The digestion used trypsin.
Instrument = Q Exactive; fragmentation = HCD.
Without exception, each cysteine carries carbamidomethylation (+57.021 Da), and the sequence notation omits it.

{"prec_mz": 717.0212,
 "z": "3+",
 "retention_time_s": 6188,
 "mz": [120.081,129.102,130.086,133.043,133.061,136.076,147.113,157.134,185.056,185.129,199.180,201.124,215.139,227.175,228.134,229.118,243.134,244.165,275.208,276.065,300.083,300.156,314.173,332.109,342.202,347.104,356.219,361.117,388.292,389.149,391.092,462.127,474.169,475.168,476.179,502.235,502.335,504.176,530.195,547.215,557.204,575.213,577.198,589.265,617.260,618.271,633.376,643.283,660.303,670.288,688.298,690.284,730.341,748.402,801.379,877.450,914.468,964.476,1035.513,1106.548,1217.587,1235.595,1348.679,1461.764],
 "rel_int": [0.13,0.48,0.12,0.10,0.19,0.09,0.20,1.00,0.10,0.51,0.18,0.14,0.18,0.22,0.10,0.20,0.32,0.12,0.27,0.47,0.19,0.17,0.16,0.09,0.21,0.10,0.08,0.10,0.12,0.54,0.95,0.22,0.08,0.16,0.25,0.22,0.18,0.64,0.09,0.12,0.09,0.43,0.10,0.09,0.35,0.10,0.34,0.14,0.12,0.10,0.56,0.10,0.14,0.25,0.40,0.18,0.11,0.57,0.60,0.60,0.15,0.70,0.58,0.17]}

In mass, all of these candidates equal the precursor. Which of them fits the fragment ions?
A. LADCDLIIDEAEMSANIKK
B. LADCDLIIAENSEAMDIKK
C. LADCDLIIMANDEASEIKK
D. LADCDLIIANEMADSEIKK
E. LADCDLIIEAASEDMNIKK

E, that is, LADCDLIIEAASEDMNIKK.

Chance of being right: 0.99
Fragment assignments: y1-H2O (129.102), y1-NH3 (130.086), C(cam) immonium (133.043), y1 (147.113), a2 (157.134), b2 (185.129), internal-LI-CO (199.180), internal-DL-CO (201.124), internal-IE-CO (215.139), internal-LI (227.175), internal-NI (228.134), internal-DL (229.118), internal-IE (243.134), y2 (275.208), internal-DC (276.065), b3 (300.156), internal-IEA (314.173), internal-SED (332.109), internal-DLI (342.202), internal-ADC (347.104), internal-IIE (356.219), internal-DMN (361.117), y3 (388.292), internal-CDL (389.149), internal-DCD (391.092), internal-ADCD (462.127), internal-CDLI (502.235), y4 (502.335), internal-DCDL (504.176), a5 (547.215), b5-H2O (557.204), b5 (575.213), y5 (633.376), a6 (660.303), b6-H2O (670.288), b6 (688.298), y6 (748.402), b7 (801.379), y7 (877.450), b8 (914.468), y8 (964.476), y9 (1035.513), y10 (1106.548), y11-H2O (1217.587), y11 (1235.595), y12 (1348.679), y13 (1461.764)